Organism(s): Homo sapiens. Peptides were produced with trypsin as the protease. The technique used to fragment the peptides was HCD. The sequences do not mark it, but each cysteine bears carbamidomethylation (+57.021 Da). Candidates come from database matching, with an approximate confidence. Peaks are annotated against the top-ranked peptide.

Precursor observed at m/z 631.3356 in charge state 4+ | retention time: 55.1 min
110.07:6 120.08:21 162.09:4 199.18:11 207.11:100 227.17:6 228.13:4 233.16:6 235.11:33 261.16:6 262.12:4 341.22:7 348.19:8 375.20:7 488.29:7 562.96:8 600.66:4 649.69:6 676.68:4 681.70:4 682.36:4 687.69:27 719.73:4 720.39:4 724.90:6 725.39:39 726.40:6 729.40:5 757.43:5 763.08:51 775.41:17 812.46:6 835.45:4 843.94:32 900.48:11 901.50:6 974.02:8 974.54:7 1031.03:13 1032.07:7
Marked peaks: 110.07 is immonium H, 120.08 is immonium F, 199.18 is internal LI-CO, 207.11 is a2, 227.17 is internal LI, 228.13 is internal IN, 233.16 is internal FL-CO, 235.11 is b2, 261.16 is internal FL, 262.12 is internal NF, 341.22 is internal LIN, 348.19 is b3, 375.20 is internal INF, 488.29 is internal FLIN, 562.96 is y14+++, 687.69 is y17+++, 725.39 is y18+++, 763.08 is y19+++, 775.41 is y13++, 843.94 is y14++, 900.48 is y15++, 1031.03 is y17++
Interpretation: SFLINFIHTLENQREFSARAK at M+1
Probability: 85%
Not ruled out: SFLIN(deam)FIHTLENQREFSARAK - 5%
Deamidation and a 13C precursor both add about 1 Da.
Mods: none | Molecular formula: C114H177N33O32 | Calculated mass: 2520.3237 Da | Explained intensity: 82% | Bonds covered: 6 of 20 | From protein: Plexin-B2 (PLXNB2, O15031) | Location: 1327-1347 | Precursor neutral mass: 2521.313 Da (M+1 peak) | Order not fixed by the main ion series: S1-F2, N5-F6, T9-K21